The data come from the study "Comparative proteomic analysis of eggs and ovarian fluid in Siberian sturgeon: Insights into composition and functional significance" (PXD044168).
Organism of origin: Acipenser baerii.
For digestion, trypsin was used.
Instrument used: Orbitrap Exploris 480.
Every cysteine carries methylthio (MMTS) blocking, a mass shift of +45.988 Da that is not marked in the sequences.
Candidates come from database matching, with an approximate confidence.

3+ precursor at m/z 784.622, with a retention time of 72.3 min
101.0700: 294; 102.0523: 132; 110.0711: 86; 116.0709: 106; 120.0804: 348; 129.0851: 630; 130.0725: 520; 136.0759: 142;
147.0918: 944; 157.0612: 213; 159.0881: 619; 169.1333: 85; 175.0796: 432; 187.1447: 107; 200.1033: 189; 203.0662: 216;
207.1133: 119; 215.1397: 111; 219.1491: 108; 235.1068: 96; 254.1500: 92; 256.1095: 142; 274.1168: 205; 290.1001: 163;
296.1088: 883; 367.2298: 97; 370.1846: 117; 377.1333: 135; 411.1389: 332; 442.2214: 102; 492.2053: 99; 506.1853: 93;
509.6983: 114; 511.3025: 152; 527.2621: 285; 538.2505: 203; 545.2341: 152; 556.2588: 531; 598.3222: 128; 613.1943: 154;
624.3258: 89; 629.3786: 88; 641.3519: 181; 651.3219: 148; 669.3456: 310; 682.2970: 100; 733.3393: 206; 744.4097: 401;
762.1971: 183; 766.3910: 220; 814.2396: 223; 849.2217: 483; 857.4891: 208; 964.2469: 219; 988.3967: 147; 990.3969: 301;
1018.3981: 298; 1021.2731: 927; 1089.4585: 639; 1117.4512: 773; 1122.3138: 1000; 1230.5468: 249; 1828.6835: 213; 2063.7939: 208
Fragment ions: nothing assigned
Candidate: not identified